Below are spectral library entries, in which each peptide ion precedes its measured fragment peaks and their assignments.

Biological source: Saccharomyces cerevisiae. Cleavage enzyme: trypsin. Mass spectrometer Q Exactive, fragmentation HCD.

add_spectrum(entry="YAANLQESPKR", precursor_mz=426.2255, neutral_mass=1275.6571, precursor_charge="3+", masses=np.array([120.0805,129.0656,129.1020,130.0861,131.1176,136.0754,141.0653,143.0811,143.1176,147.0437,147.1124,158.0919,162.0907,167.0925,169.0603,175.1185,186.0867,195.0761,200.1391,203.1271,207.1123,212.1023,213.0859,226.1544,228.1336,231.1118,235.1070,240.0974,241.0811,242.1491,254.1488,257.1237,262.1390,299.1708,303.2138,331.2344,332.5106,342.2132,344.7123,363.6966,364.1902,370.2061,373.1709,385.7384,400.2664,429.2444,465.1859,486.2653,487.2971,491.7489,499.3198,513.2748,521.7833,598.3301,616.3393,652.3762,726.3875,727.3741,744.3974,857.4829,971.5260,982.4903,1012.8187,1079.2006]), heights=np.array([6.8,8.2,19.1,8.1,1.7,100.0,2.7,4.8,1.7,6.6,12.6,1.5,2.0,2.6,4.7,17.6,19.5,2.0,9.8,9.1,32.9,4.5,1.9,6.3,4.3,10.9,10.4,7.4,1.7,5.9,1.5,9.9,1.9,5.2,1.5,2.4,1.6,1.5,16.9,4.8,2.0,1.6,4.8,1.6,8.8,5.7,2.7,5.8,18.3,2.0,1.6,2.0,2.6,6.4,25.1,1.9,2.2,8.1,27.9,13.2,2.7,2.5,1.5,1.5]), ann=["","","","","","imm. Y","","internal AA","","","","y1-NH3+","","","","y1+","internal AN","","internal NL-CO","","a2+","","","internal PK","internal NL","","b2+","","","internal LQ","","internal AAN","","internal ANL","y2+","","","","","y6-H2O++","y6-NH3++","internal AANL","","","y3+","y7++","","y8++","y4+","","","y9-NH3++","y9++","y5-H2O+","y5+","","y6-H2O+","y6-NH3+","y6+","y7+","y8+","","",""])
Est. probability: 0.99

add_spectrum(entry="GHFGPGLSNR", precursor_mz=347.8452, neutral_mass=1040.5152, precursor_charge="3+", masses=np.array([120.0807,122.0711,129.1019,136.0754,143.1176,147.1122,150.0656,155.0809,157.0603,158.0921,167.0923,172.1078,175.1185,178.0606,179.0925,180.0870,185.0548,188.6000,195.0871,202.0814,207.0873,212.1022,212.1174,229.1284,255.1078,263.1495,272.1346,272.1707,284.0085,285.1343,289.1608,297.1337,313.0238,321.1658,324.1448,331.1745,338.1807,341.1560,342.1361,342.1566,345.2231,354.1550,358.1830,359.1672,364.1392,370.1499,371.1822,376.1927,382.1501,395.2026,399.1765,406.1826,411.1764,456.1973,467.2386,471.2663,489.2765,508.2859,511.2621,525.2557,528.2869,535.2398,546.2977,553.2501]), heights=np.array([13.0,3.7,5.6,4.9,4.3,2.7,2.8,2.9,3.0,8.2,8.2,2.1,35.6,9.5,2.9,3.2,2.0,2.0,30.7,5.6,3.2,3.6,3.1,4.6,6.2,2.4,10.7,4.7,2.4,3.3,15.2,2.8,2.3,2.4,5.7,2.4,2.0,4.3,4.3,12.7,2.2,2.1,3.1,11.5,4.3,14.1,3.0,100.0,4.3,14.9,16.9,4.5,5.3,4.3,8.3,3.2,11.0,3.2,2.2,13.3,7.1,11.1,21.9,24.8]), ann=["imm. F","","","","","","","internal GP","","y1-NH3+","a2+","","y1+","","","y3-NH3++","","y3++","b2+","internal SN","","internal GPG","","","","","y2-NH3+","","","internal HF","y2+","","","","b3-H2O+","","","","","b3+","","","y3-H2O+","y3-NH3+","","","a4+","y3+","","","b4+","","","","","y4-H2O+","y4+","","","a6+","y5-H2O+","b6-H2O+","y5+","b6+"])
Est. probability: 0.99

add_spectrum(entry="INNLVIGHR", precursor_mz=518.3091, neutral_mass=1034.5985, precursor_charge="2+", masses=np.array([120.0805,129.1019,131.0813,136.0752,147.1124,149.0445,159.0762,167.0551,175.1185,183.1124,195.0872,197.1282,200.1386,211.1073,212.0653,223.1550,228.1336,229.0922,239.0946,251.1499,281.0507,299.0607,312.1767,325.1491,327.1136,327.2022,342.1765,344.9754,349.0734,352.1722,359.0274,369.1982,378.0299,393.2112,396.2227,402.4629,410.2395,415.0351,427.2663,435.7309,438.2347,441.2444,455.2596,465.2560,471.6410,482.2824,509.3080,525.1262,535.2924,537.3033,554.2630,581.3503,586.3183,591.3359,615.6226,650.3189,694.4342,791.4476,802.4376,808.4771,813.4419,905.4943,922.5164,933.4882]), heights=np.array([3.9,4.7,16.1,12.0,4.6,12.0,6.0,13.7,35.7,17.3,3.1,4.1,23.8,22.1,3.5,34.3,58.0,20.8,6.0,23.3,14.1,91.8,6.4,14.6,4.9,5.7,58.2,25.5,7.3,6.2,7.2,55.3,3.6,7.4,4.4,3.1,4.9,14.2,11.4,3.8,3.4,4.2,11.6,4.3,3.3,100.0,4.4,3.9,3.6,3.9,3.6,93.0,5.2,4.2,3.3,13.9,28.9,5.8,4.8,67.1,7.0,4.9,29.8,23.1]), ann=["","","","","","","","","y1+","","internal GH","","a2+","b2-NH3+","","","b2+","internal NN","","","","","y2+","b3-NH3+","","internal NLV","b3+","","","y3-NH3+","","y3+","","","","","","","a4+","","b4-NH3+","internal NNLV","b4+","y4-NH3+","","y4+","","","","b5-NH3+","","y5+","","","","","y6+","y7-NH3+","","y7+","","y8-NH3+","y8+",""])
Est. probability: 0.99

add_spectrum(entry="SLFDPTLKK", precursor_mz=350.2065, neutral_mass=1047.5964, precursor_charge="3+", masses=np.array([120.0809,126.0912,128.1069,129.1022,130.0862,146.0962,147.1125,171.1126,172.0755,173.1283,181.0970,183.1492,187.1440,191.1175,199.1076,201.1231,217.0968,233.1645,235.1073,242.1858,257.1968,263.1021,275.2073,284.6943,293.1886,293.6996,294.1808,296.1236,312.1910,314.1342,375.2340,388.2910,409.2079,424.7468,440.2859,458.2963,471.3274,488.3178,489.3402,499.3231,568.3799,585.3716,586.3918,701.4169]), heights=np.array([59.2,1.8,5.9,29.1,3.6,2.3,6.1,3.4,1.0,100.0,9.0,4.2,1.5,6.5,7.1,9.4,26.0,4.2,23.1,11.1,4.1,14.1,12.2,3.4,5.0,15.1,7.9,2.6,4.4,1.7,6.5,7.9,2.5,1.0,6.9,4.3,2.2,5.2,11.6,5.4,7.6,4.9,39.3,6.3]), ann=["imm. F","","","y1-H2O+","y1-NH3+","","y1+","internal PT-CO","","a2+","internal PT-H2O","","","","internal PT","b2+","","","internal FD-CO","internal LK","y2-H2O+","internal FD","y2+","y5-H2O++","","y5++","internal PTL-H2O","internal DPT-H2O","internal PTL","internal DPT","","y3+","","y7++","internal PTLK","","y4-H2O+","","y4+","","y5-H2O+","","y5+","y6+"])
Est. probability: 0.99